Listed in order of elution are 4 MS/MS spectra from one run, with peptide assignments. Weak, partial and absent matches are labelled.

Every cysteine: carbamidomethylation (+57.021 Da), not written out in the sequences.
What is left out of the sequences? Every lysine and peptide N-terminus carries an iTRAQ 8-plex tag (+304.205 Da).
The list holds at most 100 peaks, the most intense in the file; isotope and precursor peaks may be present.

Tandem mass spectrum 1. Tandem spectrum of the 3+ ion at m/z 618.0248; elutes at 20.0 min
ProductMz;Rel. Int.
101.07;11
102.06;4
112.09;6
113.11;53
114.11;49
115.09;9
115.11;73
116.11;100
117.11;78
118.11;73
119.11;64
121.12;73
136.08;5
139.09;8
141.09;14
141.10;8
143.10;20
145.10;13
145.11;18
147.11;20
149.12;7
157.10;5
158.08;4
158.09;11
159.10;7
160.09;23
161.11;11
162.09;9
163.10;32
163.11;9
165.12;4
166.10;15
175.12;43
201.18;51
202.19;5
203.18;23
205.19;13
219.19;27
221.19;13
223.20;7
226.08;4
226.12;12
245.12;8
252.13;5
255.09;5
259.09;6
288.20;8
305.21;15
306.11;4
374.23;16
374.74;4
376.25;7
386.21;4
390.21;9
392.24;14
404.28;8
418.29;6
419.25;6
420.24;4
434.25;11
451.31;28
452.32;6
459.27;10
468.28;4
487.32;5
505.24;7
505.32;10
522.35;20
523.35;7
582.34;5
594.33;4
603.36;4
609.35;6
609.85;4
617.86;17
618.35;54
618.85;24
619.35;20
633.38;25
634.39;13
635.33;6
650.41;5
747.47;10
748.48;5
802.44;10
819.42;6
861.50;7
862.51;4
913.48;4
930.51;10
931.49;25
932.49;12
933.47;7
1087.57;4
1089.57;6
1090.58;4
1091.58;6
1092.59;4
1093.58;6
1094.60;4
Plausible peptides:
1) SLEVEQNPQAK at M+1 (good, 90%)
Modifications: only the fixed ones
Matched intensity: 49%
Fragment annotation:
* 101.07 = Imm-Q
* 102.06 = Imm-E
* 113.11 = tag reporter
* 114.11 = tag reporter
* 115.11 = tag reporter
* 116.11 = tag reporter
* 117.11 = tag reporter
* 118.11 = tag reporter
* 119.11 = tag reporter
* 121.12 = tag reporter
* 305.21 = intact tag
* 374.23 = y(4)++
* 374.74 = y(4)++ M+1
* 392.24 = b(1)
* 451.31 = y(1)
* 452.32 = y(1) M+1
* 487.32 = b(2)-H2O
* 505.32 = b(2)
* 522.35 = y(2)
* 523.35 = y(2) M+1
* 609.35 = y(8)++
* 609.85 = y(8)++ M+1
* 633.38 = y(3)-NH3
* 634.39 = y(3)-NH3 M+1
* 650.41 = y(3)
* 747.47 = y(4)
* 748.48 = y(4) M+1
* 861.50 = y(5)
* 1087.57 = b(7)-NH3

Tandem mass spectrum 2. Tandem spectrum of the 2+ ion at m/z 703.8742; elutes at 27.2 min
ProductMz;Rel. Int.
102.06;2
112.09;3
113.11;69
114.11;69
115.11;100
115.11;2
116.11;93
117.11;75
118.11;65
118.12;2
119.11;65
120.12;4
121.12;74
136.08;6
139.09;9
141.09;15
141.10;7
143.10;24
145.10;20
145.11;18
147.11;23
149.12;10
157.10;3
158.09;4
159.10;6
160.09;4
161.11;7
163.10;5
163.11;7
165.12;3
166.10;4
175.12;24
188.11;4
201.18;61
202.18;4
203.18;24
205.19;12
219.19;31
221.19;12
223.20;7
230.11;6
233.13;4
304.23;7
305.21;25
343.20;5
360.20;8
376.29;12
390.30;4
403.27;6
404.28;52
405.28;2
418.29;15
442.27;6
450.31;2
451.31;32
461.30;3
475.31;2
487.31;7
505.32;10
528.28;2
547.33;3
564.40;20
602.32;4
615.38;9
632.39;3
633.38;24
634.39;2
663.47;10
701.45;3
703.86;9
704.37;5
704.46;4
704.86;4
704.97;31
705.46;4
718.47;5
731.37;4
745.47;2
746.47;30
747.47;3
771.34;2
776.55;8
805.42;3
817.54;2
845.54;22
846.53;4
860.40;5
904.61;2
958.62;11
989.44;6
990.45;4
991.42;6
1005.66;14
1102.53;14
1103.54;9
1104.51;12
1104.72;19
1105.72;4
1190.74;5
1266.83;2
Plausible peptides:
1) IQ(+0.98)EELENAR (good, 90%)
Modifications: deamidation on Q2
Precursor error: -1.2 ppm
Matched intensity: 48%
Fragment annotation:
* 102.06 = Imm-E
* 112.09 = Imm-R-NH3
* 113.11 = tag reporter
* 114.11 = tag reporter
* 115.11 = tag reporter
* 115.11 = tag reporter
* 116.11 = tag reporter
* 117.11 = tag reporter
* 118.11 = tag reporter
* 118.12 = tag reporter
* 119.11 = tag reporter
* 120.12 = tag reporter
* 121.12 = tag reporter
* 158.09 = y(1)-NH3
* 175.12 = y(1)
* 305.21 = intact tag
* 360.20 = y(3)
* 390.30 = a(1)
* 418.29 = b(1)
* 547.33 = b(2)
* 602.32 = y(5)
* 731.37 = y(6)
* 805.42 = b(4)
* 860.40 = y(7)
* 989.44 = y(8)
* 990.45 = y(8) M+1

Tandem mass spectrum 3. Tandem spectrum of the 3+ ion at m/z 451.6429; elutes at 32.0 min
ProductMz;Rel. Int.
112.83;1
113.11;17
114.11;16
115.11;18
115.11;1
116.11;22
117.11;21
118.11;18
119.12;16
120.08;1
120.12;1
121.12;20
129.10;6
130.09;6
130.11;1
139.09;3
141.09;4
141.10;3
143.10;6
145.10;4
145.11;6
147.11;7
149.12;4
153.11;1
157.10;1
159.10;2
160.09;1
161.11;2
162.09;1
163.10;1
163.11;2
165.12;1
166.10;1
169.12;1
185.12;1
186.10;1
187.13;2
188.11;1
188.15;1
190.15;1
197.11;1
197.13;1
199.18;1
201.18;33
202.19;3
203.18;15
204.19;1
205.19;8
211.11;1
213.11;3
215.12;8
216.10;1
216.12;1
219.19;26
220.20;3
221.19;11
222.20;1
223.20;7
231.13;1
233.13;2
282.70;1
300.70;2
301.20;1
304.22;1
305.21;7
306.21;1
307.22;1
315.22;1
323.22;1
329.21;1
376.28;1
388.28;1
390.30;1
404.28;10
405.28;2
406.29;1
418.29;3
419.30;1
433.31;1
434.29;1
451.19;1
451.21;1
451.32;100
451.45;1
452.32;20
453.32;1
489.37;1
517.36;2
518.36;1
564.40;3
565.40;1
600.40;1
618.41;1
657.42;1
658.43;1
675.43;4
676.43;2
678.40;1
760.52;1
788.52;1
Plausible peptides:
1) VLTGLIK at M+1 (tentative, 50%)
2) other (tentative, 50%)
Fragment annotation:
* 113.11 = tag reporter
* 114.11 = tag reporter
* 115.11 = tag reporter
* 115.11 = tag reporter
* 116.11 = tag reporter
* 117.11 = tag reporter
* 118.11 = tag reporter
* 119.12 = tag reporter
* 120.12 = tag reporter
* 121.12 = tag reporter
* 282.70 = y(2)++
* 305.21 = intact tag
* 306.21 = intact tag M+1
* 376.28 = a(1)
* 404.28 = b(1)
* 405.28 = b(1) M+1
* 433.31 = y(1)-H2O
* 434.29 = y(1)-NH3
* 489.37 = a(2)
* 517.36 = b(2)
* 518.36 = b(2) M+1
* 564.40 = y(2)
* 565.40 = y(2) M+1
* 600.40 = b(3)-H2O
* 618.41 = b(3)
* 657.42 = b(4)-H2O
* 658.43 = b(4)-H2O M+1
* 675.43 = b(4)
* 676.43 = b(4) M+1
* 760.52 = a(5)
* 788.52 = b(5)

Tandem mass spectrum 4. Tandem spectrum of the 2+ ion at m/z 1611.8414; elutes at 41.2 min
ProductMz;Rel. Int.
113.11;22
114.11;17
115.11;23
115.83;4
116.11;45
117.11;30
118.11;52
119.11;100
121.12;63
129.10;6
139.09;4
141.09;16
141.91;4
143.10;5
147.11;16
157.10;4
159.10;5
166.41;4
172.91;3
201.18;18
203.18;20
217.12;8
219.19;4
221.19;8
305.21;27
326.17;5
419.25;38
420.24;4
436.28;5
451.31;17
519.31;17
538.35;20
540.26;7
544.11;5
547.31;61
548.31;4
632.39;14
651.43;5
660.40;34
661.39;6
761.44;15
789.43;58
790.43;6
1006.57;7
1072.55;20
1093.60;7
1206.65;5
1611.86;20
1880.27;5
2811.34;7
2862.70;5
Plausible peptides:
1) NQIEPGEPLDVDIYELSPEELSK (good, 90%)
Modifications: only the fixed ones
Precursor error: -3.8 ppm
Matched intensity: 76%
Fragment annotation:
* 113.11 = tag reporter
* 114.11 = tag reporter
* 115.11 = tag reporter
* 116.11 = tag reporter
* 117.11 = tag reporter
* 118.11 = tag reporter
* 119.11 = tag reporter
* 121.12 = tag reporter
* 419.25 = b(1)
* 451.31 = y(1)
* 519.31 = a(2)
* 538.35 = y(2)
* 540.26 = internal-PLDVD
* 547.31 = b(2)
* 632.39 = a(3)
* 651.43 = y(3)
* 660.40 = b(3)
* 661.39 = b(3) M+1
* 761.44 = a(4)
* 789.43 = b(4)
* 790.43 = b(4) M+1
* 1006.57 = y(6)
* 1072.55 = b(7)
* 1093.60 = y(7)

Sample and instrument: The sample was obtained from Microcystis aeruginosa. Conditions of this sample: strain: FACHB-905; material: cells; medium: BG-11 with varied phosphorus; time: 7 days; mixed conditions: phosphorus 5.4 mg/L (2 replicates), 0.054 mg/L (3 replicates), 0 mg/L (3 replicates); fraction: SCX fraction 6. Protease: trypsin. Spectra were recorded on Q Exactive HF using HCD fragmentation.